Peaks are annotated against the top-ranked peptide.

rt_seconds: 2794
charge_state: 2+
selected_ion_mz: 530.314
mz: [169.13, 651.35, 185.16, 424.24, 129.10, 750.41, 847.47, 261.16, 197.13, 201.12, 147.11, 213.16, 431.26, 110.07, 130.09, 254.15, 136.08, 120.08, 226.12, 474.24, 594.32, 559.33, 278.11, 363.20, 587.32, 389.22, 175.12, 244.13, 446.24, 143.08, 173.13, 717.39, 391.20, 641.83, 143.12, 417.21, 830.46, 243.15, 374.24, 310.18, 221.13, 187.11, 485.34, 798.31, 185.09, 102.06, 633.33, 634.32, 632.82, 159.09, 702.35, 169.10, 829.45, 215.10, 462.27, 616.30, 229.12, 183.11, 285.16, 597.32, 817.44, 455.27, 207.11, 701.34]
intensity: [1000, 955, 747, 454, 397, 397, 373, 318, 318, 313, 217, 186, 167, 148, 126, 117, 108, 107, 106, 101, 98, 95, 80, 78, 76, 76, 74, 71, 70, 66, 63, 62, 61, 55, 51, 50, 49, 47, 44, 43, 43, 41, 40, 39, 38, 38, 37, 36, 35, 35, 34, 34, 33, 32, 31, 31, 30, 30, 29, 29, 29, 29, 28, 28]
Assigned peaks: {"147.11": "y1 +K", "261.16": "y2 +N", "374.24": "y3 +I", "431.26": "y4 +G", "594.32": "y5 +Y", "651.35": "y6 +G", "750.41": "y7 +V", "847.47": "y8 +P", "424.24": "y8 2+", "213.16": "b2 +LV", "129.10": "y1-H2O", "130.09": "y1-NH3", "243.15": "y2-H2O", "244.13": "y2-NH3", "634.32": "y6-NH3", "185.16": "a2", "169.13": "internal VP-CO", "197.13": "internal VP", "254.15": "internal PVG", "278.11": "internal GYG", "285.16": "internal GIN", "391.20": "internal GYGI", "417.21": "internal PVGY", "474.24": "internal PVGYG", "587.32": "internal PVGYGI", "136.08": "imm Y"}
Peptide matches:
#1 LVPVGYGINK, 99%
PTMs: none
Molecular formula: C50H82N12O13
Intensity explained: 75%
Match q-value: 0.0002
Organism: Drosophila melanogaster
Precursor neutral mass: 1058.613 Da
Order taken from the database: L1-V2

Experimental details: Source species: Drosophila melanogaster. Protease for the digest: trypsin. Spectra were recorded on Q Exactive using HCD fragmentation.